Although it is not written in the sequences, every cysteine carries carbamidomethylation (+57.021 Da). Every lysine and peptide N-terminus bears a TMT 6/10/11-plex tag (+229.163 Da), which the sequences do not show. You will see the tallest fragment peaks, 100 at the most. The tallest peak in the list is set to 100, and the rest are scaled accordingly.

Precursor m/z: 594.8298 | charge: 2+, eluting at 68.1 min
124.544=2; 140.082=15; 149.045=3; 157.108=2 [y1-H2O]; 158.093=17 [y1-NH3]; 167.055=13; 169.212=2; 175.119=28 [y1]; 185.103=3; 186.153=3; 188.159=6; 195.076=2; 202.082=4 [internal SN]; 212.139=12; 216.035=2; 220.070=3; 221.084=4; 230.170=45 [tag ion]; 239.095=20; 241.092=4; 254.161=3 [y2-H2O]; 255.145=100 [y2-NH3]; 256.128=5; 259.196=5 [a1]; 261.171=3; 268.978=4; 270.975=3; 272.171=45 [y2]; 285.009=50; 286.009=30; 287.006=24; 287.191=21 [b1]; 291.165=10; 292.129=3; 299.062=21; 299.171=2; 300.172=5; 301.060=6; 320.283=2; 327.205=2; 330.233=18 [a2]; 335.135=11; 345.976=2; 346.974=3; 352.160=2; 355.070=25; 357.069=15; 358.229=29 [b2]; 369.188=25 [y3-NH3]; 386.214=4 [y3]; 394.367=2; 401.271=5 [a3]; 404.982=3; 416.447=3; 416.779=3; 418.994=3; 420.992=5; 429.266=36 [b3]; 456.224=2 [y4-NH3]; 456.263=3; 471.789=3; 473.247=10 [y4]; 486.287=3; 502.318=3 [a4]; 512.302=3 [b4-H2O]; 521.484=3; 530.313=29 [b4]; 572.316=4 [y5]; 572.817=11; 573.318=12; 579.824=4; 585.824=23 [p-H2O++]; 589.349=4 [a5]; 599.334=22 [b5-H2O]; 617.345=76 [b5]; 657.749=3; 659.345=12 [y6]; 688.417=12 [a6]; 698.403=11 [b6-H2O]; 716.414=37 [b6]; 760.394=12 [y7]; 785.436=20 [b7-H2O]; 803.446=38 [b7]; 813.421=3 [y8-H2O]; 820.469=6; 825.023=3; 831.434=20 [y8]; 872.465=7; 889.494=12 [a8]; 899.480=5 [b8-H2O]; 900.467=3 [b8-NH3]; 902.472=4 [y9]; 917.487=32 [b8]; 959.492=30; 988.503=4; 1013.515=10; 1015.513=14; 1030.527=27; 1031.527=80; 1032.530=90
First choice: GAATSVSNPR
Confidence: 0.99
Modifications: only the fixed ones
Precursor error: -0.9 ppm
Explained intensity: 54%
Source protein: N-acylneuraminate cytidylyltransferase (CMAS, Q8NFW8)
Residues: 7-16
Organism: Homo sapiens
Order not fixed by the main ion series: none

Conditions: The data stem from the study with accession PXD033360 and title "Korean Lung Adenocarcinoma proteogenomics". Biological source: Homo sapiens. The sample: material: lung tissue; clinical group: never-smoker lung adenocarcinoma without EGFR or ALK alteration; extract: tryptic peptides, high-pH reversed-phase fraction, global proteome; fraction: 4. For digestion, trypsin was used. Data were collected with HCD fragmentation on Q Exactive.